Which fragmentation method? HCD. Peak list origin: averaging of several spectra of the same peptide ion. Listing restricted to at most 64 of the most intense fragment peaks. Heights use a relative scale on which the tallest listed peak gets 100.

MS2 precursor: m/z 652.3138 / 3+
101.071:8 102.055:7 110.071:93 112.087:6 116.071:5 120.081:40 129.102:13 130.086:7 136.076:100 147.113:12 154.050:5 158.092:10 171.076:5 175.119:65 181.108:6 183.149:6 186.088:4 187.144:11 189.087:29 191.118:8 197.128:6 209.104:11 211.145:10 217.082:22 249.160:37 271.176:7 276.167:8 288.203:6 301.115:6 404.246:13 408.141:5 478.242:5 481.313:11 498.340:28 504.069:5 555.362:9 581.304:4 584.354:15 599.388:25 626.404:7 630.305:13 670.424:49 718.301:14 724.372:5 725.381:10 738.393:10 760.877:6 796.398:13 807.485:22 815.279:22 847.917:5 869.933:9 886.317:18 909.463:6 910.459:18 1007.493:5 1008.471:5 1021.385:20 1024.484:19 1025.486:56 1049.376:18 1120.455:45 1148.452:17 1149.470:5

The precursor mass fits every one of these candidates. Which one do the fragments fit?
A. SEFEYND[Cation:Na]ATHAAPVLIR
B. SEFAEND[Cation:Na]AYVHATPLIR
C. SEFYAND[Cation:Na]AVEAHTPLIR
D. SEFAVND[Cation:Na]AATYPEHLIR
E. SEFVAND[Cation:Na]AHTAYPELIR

Option B, SEFAEND[Cation:Na]AYVHATPLIR. The counts of b and y ions that match are 5 for A, 15 for B, 10 for C, 6 for D and 5 for E.

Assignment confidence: almost certain, 99%
Assigned peaks: 102.06 (immonium E), 110.07 (immonium H), 112.09 (immonium R-17), 120.08 (immonium F), 136.08 (immonium Y), 158.09 (y1-17), 175.12 (y1), 181.11 (int. HA-28), 183.15 (int. PL-28), 189.09 (a2), 209.10 (int. HA), 211.15 (int. PL), 217.08 (b2), 271.18 (y2-17), 288.20 (y2), 404.25 (y7(2+)), 481.31 (y4-17), 498.34 (y4), 599.39 (y5), 670.42 (y6), 760.88 (y13(2+)), 796.40 (y14(2+)), 807.49 (y7), 815.28 (b7), 869.93 (y15(2+)), 886.32 (b8), 1021.39 (a9), 1049.38 (b9), 1120.46 (a10), 1148.45 (b10), 1149.47 (b10 iso1)